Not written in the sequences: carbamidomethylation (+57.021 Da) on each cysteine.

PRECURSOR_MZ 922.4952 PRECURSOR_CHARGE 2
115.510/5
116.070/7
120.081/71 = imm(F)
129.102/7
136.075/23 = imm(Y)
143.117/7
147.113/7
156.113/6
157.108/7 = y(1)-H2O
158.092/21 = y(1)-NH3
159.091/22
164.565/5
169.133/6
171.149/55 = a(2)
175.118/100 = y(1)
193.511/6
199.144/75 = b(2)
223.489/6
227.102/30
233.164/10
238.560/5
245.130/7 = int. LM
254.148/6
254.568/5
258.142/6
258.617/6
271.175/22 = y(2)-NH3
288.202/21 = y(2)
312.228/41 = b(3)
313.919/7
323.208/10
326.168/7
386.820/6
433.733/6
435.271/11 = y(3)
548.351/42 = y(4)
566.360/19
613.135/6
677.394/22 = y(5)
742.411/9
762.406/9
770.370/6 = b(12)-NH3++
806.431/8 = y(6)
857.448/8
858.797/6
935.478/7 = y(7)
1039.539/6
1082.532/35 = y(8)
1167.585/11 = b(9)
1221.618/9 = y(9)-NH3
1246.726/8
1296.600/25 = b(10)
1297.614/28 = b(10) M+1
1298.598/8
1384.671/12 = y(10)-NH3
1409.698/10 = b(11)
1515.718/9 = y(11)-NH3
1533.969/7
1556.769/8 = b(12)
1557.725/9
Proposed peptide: VVLMYRFEEELFLR - firm, 99%
Mods: none; Precursor mass error: +3.0 ppm; Bonds covered: 10 of 13; Residues whose order the peaks leave open: M4-R6

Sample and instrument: The protease used was trypsin. Tandem mass spectra were obtained on Q Exactive by means of HCD fragmentation.